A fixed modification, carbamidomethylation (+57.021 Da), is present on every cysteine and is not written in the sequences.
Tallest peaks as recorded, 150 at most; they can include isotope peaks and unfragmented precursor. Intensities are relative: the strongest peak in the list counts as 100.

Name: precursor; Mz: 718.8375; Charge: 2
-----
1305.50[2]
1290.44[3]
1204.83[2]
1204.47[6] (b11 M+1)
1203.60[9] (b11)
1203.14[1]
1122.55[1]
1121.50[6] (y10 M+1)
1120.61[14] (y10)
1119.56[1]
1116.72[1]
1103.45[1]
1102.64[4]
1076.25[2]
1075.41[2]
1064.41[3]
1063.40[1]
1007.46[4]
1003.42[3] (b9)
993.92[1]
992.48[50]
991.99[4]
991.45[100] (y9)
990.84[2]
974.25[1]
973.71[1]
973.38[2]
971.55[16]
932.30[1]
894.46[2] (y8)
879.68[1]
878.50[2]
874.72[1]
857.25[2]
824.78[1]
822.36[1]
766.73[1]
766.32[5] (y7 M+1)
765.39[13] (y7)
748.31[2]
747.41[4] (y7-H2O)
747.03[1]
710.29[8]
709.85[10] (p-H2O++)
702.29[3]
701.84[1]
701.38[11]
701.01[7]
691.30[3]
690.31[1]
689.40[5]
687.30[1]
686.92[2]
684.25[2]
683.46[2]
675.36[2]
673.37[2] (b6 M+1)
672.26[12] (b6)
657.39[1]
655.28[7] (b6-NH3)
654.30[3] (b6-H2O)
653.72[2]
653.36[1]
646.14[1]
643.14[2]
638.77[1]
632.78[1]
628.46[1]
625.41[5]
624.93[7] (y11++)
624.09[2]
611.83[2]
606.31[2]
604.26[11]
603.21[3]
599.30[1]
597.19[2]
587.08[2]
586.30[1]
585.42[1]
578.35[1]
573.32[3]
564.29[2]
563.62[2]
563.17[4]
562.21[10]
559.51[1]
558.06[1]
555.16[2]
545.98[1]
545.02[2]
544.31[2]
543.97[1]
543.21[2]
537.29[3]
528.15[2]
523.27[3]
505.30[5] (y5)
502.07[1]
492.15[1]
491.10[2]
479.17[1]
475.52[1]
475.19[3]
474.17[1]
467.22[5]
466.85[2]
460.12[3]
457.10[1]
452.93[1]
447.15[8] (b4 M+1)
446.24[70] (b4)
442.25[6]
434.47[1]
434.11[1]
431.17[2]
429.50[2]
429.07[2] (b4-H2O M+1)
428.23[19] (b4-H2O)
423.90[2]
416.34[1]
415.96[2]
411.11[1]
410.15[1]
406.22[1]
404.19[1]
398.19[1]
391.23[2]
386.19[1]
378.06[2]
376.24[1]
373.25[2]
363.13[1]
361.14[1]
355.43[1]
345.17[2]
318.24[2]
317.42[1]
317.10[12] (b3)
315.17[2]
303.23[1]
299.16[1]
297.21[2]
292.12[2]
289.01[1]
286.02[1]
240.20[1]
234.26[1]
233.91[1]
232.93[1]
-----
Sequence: MGKEPEPYAAESK
Confidence in the match: 99%
Modifications: none | Elemental formula: C62H97N15O22S | Mass error: -3.4 ppm | Explained intensity: 49% | Backbone bonds with an ion: 8 of 12 | Protein match: Uncharacterized protein (AB1Y20_012749, A0AB34IIR4) | Position in protein: 351-363 | Precursor neutral mass: 1435.660 Da | Residues the ladder does not order: M1-G2, P7-Y8, A10-E11, S12-K13

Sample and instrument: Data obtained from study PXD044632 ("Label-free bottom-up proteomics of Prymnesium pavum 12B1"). The origin of the sample is Prymnesium parvum. Lyophilized cells lysed in urea/SDS buffer, sonicated, reduced (DTT), alkylated (IAA), trypsin digested; nanoLC C18 (150 mm) 183-min gradient, Orbitrap Fusion positive mode, data-dependent HCD with ion-trap MS2. The sample: strain: 12B1; material: lyophilized cell pellet; extract: tryptic peptides (urea/SDS lysate). The digestion used trypsin. The instrument was Orbitrap Fusion, and the fragmentation method was CID. Fragment m/z values are accurate only to about 0.5.